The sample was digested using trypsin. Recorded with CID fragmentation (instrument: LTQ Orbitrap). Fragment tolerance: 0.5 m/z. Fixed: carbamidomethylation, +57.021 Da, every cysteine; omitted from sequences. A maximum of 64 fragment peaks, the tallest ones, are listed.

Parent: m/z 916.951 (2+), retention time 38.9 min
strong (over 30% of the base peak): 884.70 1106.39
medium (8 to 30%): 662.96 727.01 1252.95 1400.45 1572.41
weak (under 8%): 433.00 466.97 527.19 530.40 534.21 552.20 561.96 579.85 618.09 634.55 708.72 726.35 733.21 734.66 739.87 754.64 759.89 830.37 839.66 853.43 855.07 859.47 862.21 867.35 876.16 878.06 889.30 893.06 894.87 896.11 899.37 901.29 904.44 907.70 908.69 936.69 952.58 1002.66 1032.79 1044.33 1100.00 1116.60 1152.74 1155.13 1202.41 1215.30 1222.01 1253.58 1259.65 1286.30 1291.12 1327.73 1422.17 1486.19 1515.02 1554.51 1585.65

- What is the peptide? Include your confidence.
  #1 M(+15.99)LGDFM(+15.99)PIYDATVVTK: 99%

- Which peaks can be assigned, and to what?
  1106.39 = y10; 727.01 = b6; 1572.41 = y14; 1400.45 = y12; 433.00 = b4; 1215.30 = b10; 618.09 = y6; 561.96 = b5-18; 1286.30 = b11; 1554.51 = y14-18; 1585.65 = b14; 733.21 = y7

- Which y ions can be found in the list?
  y6, y7, y10, y12 and y14.

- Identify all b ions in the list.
  b4, b6, b10, b11 and b14.

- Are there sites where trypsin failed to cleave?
  It has none.

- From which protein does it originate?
  Glutamyl-tRNA(Gln) amidotransferase subunit A (gatA, A0A2T5IMB0), residues 93 to 108.